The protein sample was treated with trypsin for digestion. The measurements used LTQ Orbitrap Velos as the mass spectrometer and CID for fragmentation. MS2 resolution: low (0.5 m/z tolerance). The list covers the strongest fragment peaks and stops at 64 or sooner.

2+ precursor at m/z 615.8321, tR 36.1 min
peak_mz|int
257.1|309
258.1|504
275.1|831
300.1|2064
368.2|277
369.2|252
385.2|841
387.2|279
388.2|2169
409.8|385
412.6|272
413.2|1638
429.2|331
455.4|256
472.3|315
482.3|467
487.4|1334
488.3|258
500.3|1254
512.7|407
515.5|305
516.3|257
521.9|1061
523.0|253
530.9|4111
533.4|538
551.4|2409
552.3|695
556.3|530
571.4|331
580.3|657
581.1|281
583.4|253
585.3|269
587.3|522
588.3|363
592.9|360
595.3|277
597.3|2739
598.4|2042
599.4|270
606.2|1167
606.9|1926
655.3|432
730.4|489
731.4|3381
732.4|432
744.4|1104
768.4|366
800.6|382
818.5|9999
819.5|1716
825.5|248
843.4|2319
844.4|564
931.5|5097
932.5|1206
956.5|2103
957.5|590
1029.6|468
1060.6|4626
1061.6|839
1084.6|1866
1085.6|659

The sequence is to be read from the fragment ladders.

The 2+ precursor at m/z 615.8321 corresponds to a neutral mass of 1229.650 Da.

Beginning at water plus a proton (19.018), read the y ions from the C-terminus:
y2 275.1: +256.1 = maybe K/Q + K/Q
y3 388.2: +113.1 = L/I
y4 487.4: +99.2 = V
y6 731.4: +244.0 = possibly D + E, or F + P, or L/I + M, or M(+15.99) + P (order not shown)
y7 818.5: +87.1 = S
y8 931.5: +113.0 = L/I
y9 1060.6: +129.1 = E
What is left from the last y ion to MH+: 170.1 = possibly A + V, or G + L/I (order not shown)

Starting from a proton (1.007), the b series reads from the N-terminus:
b 300.1: +299.1 = possibly L/I + W (order not shown)
b 413.2: +113.1 = L/I
b 500.3: +87.1 = S
b 744.4: +244.1 = possibly D + E, or F + P, or L/I + M, or M(+15.99) + P (order not shown)
b 843.4: +99.0 = V
b 956.5: +113.1 = L/I
b 1084.6: +128.1 = K/Q
From the final b ion to the whole peptide (MH+ minus water): 128.0 = K/Q

Combined: [170.1]ELS[244.1]VL(K/Q)(K/Q). These steps give only the mass of each gap. I and L are not distinguished.

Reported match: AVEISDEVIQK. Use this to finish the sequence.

170.1 = AV (calculated 170.106)
244.1 = DE (calculated 244.070)
Whole peptide: calculated 1229.650 Da, measured 1229.650.

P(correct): 0.99
Peak identities: 257.1: y2-H2O, 258.1: y2-NH3, 275.1: y2, 300.1: b3, 385.2: a4, 388.2: y3, 409.8: y7(2+), 413.2: b4, 472.3: a5, 482.3: b5-H2O, 487.4: y4, 488.3: y4 iso1, 500.3: b5, 521.9: y9-H2O(2+), 530.9: y9(2+), 580.3: y10(2+), 587.3: a6, 597.3: b6-H2O, 606.9: precursor-H2O(2+), 731.4: y6, 732.4: y6 iso1, 744.4: b7, 818.5: y7, 819.5: y7 iso1, 825.5: b8-H2O, 843.4: b8, 844.4: b8 iso1, 931.5: y8, 932.5: y8 iso1, 956.5: b9, 957.5: b9 iso1, 1060.6: y9, 1061.6: y9 iso1, 1084.6: b10, 1085.6: b10 iso1